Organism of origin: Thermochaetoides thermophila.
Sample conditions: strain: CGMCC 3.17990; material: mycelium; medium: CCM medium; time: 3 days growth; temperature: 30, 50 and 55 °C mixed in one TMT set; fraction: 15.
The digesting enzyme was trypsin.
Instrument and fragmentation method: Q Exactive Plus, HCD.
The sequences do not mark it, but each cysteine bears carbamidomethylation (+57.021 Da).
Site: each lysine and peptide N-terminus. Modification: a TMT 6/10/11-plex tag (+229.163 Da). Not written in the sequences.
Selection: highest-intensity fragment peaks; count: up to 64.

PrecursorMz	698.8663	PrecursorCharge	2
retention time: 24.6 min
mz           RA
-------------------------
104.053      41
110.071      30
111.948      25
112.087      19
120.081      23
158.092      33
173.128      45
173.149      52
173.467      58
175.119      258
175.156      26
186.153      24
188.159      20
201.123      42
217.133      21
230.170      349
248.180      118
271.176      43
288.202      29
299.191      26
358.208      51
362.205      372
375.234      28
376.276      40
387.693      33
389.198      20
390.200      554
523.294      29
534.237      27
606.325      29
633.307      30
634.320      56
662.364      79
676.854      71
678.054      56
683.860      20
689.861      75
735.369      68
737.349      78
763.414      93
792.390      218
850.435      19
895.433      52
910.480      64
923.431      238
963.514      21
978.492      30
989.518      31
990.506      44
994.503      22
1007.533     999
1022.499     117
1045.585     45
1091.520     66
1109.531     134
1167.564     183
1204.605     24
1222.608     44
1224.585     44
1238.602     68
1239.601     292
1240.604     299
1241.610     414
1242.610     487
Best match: CPFTGMVSIR - 99%
Formula: C58[13C]4H102N15[15N]O16S2
Calculated mass: 1395.7206 Da
Protein: 40S ribosomal protein S11-like protein (CTHT_0060290, G0SF00)
Organism: Chaetomium thermophilum
Residues whose order the peaks leave open: none
What each peak is: 104.053 is Imm-M; 112.087 is Imm-R-NH3; 120.081 is Imm-F; 158.092 is y1-NH3; 173.128 is int(SI-CO); 175.119 is y1; 201.123 is int(SI); 230.170 is intact tag; 271.176 is y2-NH3; 288.202 is y2; 358.208 is y3-NH3; 362.205 is a1; 375.234 is y3; 390.200 is b1; 534.237 is int(PFTGM); 606.325 is a3; 633.307 is int(PFTGMV); 634.320 is b3; 662.364 is y6; 689.861 is prec-H2O++; 735.369 is b4; 763.414 is y7; 792.390 is b5; 895.433 is a6; 910.480 is y8; 923.431 is b6; 989.518 is y9-H2O; 990.506 is y9-NH3; 994.503 is a7; 1007.533 is y9; 1022.499 is b7; 1091.520 is b8-H2O; 1109.531 is b8; 1204.605 is b9-H2O; 1222.608 is b9